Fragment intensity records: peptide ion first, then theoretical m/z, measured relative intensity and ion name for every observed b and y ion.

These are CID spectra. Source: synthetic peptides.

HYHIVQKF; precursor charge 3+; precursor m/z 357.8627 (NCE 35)
166.086 [57] (y1); 211.624 [5] (y3++);
219.598 [30] (b3++); 261.158 [15] (y4++);
276.140 [32] (b4++); 294.181 [22] (y2);
301.130 [28] (b2); 317.700 [55] (y5++);
325.674 [34] (b5++); 386.229 [5] (y6++);
389.703 [29] (b6++); 422.240 [60] (y3);
438.188 [100] (b3); 453.751 [54] (b7++);
467.761 [34] (y7++); 521.308 [89] (y4);
551.273 [32] (b4); 634.392 [12] (y5);
650.341 [16] (b5); 778.399 [16] (b6)

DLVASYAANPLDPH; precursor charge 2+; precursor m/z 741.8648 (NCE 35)
229.118 [1] (b2); 253.130 [32] (y2);
328.187 [3] (b3); 368.156 [51] (y3);
399.224 [2] (b4); 481.241 [1] (y4);
486.256 [3] (b5); 578.293 [68] (y5);
627.809 [3] (y12++); 649.319 [5] (b6);
692.336 [35] (y6); 720.356 [14] (b7);
763.373 [22] (y7); 791.393 [20] (b8);
834.410 [21] (y8); 905.436 [42] (b9);
997.474 [8] (y9); 1002.489 [2] (b10);
1084.506 [7] (y10); 1115.573 [100] (b11);
1155.543 [9] (y11); 1230.600 [52] (b12)

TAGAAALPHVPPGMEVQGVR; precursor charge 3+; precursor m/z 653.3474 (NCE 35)
230.114 [4] (b3); 301.151 [6] (b4);
344.193 [4] (y6++); 372.188 [6] (b5);
395.714 [1] (b9++); 409.713 [2] (y7++);
443.225 [4] (b6); 459.267 [2] (y4);
486.750 [5] (y9++); 493.775 [3] (b11++);
535.277 [21] (y10++); 542.301 [4] (b12++);
556.309 [11] (b7); 558.336 [3] (y5);
570.812 [4] (b13++); 584.811 [6] (y11++);
636.332 [15] (b14++); 687.378 [2] (y6);
700.853 [2] (b15++); 701.867 [20] (y13++);
750.387 [4] (b16++); 758.409 [19] (y14++);
790.421 [2] (b9); 793.927 [58] (y15++);
814.417 [6] (b17++); 818.419 [3] (y7);
829.446 [60] (y16++); 842.927 [4] (b18++);
864.964 [12] (y17++); 875.440 [5] (y8);
889.489 [8] (b10); 892.462 [3] (b19++);
893.475 [100] (y18++); 928.994 [2] (y19++);
972.493 [3] (y9); 1069.546 [7] (y10)